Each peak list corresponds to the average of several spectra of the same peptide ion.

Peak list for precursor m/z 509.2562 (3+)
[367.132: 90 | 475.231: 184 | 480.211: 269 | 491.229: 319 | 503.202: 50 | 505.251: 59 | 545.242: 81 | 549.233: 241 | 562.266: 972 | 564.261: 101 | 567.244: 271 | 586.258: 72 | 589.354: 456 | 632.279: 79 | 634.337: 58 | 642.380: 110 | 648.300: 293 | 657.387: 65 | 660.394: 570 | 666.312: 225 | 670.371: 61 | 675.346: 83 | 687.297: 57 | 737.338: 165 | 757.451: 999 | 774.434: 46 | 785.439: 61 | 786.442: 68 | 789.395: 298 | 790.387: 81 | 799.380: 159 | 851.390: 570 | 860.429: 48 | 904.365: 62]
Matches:
1. DNHISVAGGIANAMR (99%)
Elemental formula: C62H104N22O21S | Theoretical neutral mass: 1524.7467 Da | Share of listed intensity explained: 55% | Bonds covered: 8 of 14
Peaks accounted for:
y4: 491.229
y5: 562.266
y6: 675.346
y8: 789.395
y9: 860.429
b3: 367.132
b4: 480.211
b5: 567.244
b6: 666.312
b7: 737.338
b9: 851.390
y5-NH3: 545.242
b5-H2O: 549.233
b6-H2O: 648.300
y8 iso1: 790.387

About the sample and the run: The sample was taken from Zea mays. Ion dissociation was performed by CID.